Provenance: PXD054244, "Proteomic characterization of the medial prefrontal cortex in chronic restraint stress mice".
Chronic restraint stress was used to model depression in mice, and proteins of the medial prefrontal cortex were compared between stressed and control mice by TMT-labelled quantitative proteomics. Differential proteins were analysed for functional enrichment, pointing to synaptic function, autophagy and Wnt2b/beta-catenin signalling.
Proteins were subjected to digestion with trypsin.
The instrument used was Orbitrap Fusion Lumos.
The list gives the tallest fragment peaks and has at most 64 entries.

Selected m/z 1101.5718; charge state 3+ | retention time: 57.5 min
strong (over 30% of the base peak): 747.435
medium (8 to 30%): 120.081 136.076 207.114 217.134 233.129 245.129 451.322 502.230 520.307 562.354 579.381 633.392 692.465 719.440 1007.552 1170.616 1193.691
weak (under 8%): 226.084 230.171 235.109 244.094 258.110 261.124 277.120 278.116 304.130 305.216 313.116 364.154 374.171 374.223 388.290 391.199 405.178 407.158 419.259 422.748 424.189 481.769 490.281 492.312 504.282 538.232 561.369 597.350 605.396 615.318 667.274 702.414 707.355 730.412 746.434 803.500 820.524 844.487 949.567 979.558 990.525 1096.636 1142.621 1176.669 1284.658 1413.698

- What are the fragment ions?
  451.322 (y1 +K(tmtpro)); 579.381 (y2 +Q); 692.465 (y3 +I); 820.524 (y4 +Q); 949.567 (y5 +E); 1096.636 (y6 +F); 1193.691 (y7 +P); 597.350 (y7(2+)); 419.259 (b1 +(tmtpro)-N); 520.307 (b2 +T); 633.392 (b3 +L); 747.435 (b4 +N); 844.487 (b5 +P); 1007.552 (b6 +Y); 1170.616 (b7 +Y); 1284.658 (b8 +N); 1413.698 (b9 +E); 561.369 (y2-18); 562.354 (y2-17); 803.500 (y4-17); 1176.669 (y7-17); 730.412 (b4-17); 990.525 (b6-17); 492.312 (a2); 605.396 (a3); 719.440 (a4); 979.558 (a6); 1142.621 (a7); 207.114 (int. SF-28); 217.134 (int. PF-28); 226.084 (int. NE-18); 233.129 (int. PY-28); 235.109 (int. SF); 244.094 (int. NE); 245.129 (int. PF); 258.110 (int. EQ); 261.124 (int. PY); 277.120 (int. FE); 278.116 (int. YN); 364.154 (int. ESF); 374.171 (int. PFE); 405.178 (int. FEQ); 407.158 (int. YNE); 424.189 (int. PYY); 502.230 (int. PFEQ); 538.232 (int. NPYY); 615.318 (int. PFEQI); 667.274 (int. PYYNE); 120.081 (immonium F); 136.076 (immonium Y); 305.216 (whole tag)

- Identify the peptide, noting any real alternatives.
  (tmtpro)-NTLNPYYNESFSFEVPFEQIQK(tmtpro), probability 99%

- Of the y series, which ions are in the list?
  y1, y2, y3, y4, y5, y6 and y7.

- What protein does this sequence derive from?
  Synaptotagmin-1 (Syt1, P46096), residues 333 to 354.

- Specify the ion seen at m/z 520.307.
  The identity of the m/z 520.307 peak is b2: the first 2 residues (NT), charge 1+.